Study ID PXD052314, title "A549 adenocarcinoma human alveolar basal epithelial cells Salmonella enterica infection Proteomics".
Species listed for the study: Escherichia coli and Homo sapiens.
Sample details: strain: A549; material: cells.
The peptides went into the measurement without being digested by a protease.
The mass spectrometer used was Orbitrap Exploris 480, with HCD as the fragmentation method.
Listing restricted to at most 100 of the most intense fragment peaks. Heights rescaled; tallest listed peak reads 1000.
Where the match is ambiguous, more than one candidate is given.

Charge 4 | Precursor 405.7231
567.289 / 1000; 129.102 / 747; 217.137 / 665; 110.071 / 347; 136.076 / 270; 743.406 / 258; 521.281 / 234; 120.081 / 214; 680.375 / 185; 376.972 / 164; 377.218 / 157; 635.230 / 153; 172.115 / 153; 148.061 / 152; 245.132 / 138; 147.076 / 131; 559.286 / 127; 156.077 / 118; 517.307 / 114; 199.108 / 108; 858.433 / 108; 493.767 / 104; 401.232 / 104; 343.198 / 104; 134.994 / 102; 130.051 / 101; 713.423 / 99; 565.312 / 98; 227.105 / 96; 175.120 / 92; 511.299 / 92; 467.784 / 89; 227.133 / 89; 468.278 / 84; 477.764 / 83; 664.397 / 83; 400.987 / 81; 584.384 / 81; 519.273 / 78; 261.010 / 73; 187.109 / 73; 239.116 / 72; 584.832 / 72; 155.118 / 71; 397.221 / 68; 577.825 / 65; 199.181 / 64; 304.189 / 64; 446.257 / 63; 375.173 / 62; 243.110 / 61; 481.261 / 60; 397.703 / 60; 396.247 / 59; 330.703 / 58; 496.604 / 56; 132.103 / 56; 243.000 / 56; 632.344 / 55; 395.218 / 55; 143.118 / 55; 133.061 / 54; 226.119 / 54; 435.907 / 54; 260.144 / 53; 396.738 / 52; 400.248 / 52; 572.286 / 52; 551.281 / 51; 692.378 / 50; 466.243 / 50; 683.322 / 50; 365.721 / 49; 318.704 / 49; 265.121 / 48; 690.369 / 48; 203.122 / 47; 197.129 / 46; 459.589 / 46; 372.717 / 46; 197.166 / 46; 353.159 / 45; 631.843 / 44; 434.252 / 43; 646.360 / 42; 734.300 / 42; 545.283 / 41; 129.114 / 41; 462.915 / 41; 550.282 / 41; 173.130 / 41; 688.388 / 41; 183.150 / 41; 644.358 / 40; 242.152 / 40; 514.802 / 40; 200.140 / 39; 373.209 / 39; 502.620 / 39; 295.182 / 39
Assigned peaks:
m/z 175.120: y1
m/z 365.721: y7++
m/z 434.252: y8++
m/z 477.764: y9++
m/z 521.281: y10++
m/z 577.825: y11++
m/z 239.116: b2
m/z 353.159: b3
m/z 466.243: b4
m/z 110.071: H immonium
m/z 129.114: R immonium
Candidates, best first:
1. THNLLSSHVRGVGSR | probable
PTMs: none
Elemental formula: C67H114N26O21
Calculated monoisotopic mass: 1618.8652 Da
Matched intensity: 11%
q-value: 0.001
Organism: Homo sapiens
Neutral mass: 1618.863 Da
Order not fixed by the main ion series: T1-H2, V9-S14